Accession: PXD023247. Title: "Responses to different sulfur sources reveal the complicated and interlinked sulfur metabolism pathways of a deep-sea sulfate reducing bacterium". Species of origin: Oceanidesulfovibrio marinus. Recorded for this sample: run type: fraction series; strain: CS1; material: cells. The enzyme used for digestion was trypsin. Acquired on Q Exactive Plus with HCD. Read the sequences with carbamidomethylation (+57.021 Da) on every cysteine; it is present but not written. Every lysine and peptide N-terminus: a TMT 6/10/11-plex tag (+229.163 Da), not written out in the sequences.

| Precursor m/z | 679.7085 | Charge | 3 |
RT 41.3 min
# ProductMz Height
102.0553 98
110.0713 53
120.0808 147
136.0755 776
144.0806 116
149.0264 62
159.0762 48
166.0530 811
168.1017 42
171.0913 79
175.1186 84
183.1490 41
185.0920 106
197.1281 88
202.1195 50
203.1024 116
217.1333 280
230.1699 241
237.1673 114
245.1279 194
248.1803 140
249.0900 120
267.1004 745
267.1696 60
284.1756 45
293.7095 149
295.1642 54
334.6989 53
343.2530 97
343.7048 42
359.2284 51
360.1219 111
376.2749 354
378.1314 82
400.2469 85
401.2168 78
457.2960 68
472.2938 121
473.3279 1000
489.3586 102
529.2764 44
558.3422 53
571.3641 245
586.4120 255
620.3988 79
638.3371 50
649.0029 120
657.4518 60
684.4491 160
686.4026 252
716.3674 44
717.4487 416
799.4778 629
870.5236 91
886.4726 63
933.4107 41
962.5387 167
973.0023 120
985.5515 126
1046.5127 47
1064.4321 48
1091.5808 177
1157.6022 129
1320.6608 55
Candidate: VQTQLADN(+0.98)GYPFPK
Estimated confidence: 0.95
Modified residues: deamidation on N8 | Molecular formula: C88[13C]8H147N19[15N]2O27 | Precursor error: +2.6 ppm | Bond coverage: 10 of 13 | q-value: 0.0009 | Observed mass: 2036.104 Da | Residues the ladder does not order: V1-Q2, L5-A6, N8-G9
Annotation: 120.08 is immonium F, 136.08 is immonium Y, 217.13 is PF-CO internal, 230.17 is intact tag, 237.17 is y(2)++, 245.13 is PF internal, 359.23 is y(4)++, 376.27 is y(1), 457.30 is b(2), 473.33 is y(2), 558.34 is b(3), 620.40 is y(3), 686.40 is b(4), 717.45 is y(4), 870.52 is b(6), 985.55 is b(7), 1157.60 is b(9), 1320.66 is b(10)